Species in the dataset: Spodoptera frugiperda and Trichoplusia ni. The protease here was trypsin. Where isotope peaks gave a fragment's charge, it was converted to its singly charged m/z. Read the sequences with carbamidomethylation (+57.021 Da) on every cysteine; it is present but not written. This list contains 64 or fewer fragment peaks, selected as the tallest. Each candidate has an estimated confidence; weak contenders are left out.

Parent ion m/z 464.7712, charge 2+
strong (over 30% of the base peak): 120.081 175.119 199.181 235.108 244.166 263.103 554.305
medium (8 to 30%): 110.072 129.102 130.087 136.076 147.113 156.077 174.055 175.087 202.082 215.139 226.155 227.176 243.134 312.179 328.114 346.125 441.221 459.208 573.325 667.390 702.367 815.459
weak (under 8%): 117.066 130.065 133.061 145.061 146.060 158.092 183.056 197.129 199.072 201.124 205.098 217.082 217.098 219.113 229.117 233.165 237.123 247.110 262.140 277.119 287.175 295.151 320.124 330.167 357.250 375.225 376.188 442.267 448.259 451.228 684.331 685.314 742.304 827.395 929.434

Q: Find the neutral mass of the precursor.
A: 927.528 Da, which is the difference m/z − 1.00728 multiplied by 2.

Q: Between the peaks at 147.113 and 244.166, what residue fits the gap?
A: The spacing of 97.053 matches proline (P), whose residue mass is 97.053.

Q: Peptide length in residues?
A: Residue count: 8.

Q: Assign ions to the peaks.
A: 147.113 y1, 244.166 y2, 357.250 y3, 573.325 y5, 702.367 y6, 815.459 y7, 227.176 b2, 129.102 y1-H2O, 130.087 y1-NH3, 226.155 y2-H2O, 199.181 a2, 328.114 int ESE-H2O, 330.167 int LES, 346.125 int ESE, 459.208 int LESE

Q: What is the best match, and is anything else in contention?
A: {"LLESEIPK": 0.99}